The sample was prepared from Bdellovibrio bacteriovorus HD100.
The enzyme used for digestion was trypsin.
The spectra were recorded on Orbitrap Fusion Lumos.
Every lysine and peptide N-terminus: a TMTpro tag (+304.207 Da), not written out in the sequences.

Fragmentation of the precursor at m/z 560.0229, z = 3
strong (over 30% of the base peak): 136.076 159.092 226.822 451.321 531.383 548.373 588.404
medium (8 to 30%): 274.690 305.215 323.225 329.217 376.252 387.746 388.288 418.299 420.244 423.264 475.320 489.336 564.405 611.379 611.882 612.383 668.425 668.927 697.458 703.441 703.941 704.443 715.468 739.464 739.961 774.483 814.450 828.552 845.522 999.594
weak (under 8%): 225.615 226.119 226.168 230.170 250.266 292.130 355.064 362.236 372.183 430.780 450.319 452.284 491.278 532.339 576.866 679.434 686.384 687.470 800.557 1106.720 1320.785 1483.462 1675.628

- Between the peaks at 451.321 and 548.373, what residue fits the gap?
  They sit 97.052 apart, and that matches proline (P) (residue mass 97.053).

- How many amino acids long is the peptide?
  10 amino acid residues.

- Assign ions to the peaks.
  y2: 548.373
b3: 588.404
y1: 451.321
imm. W: 159.092
b4: 774.483
b2: 475.320
b5: 845.522
whole tag: 305.215
y2 2+: 274.690
b7-H2O: 999.594
b1: 362.236

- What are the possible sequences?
  GLLWAATLPK (fairly confident); or GIIWAATLPK (doubtful)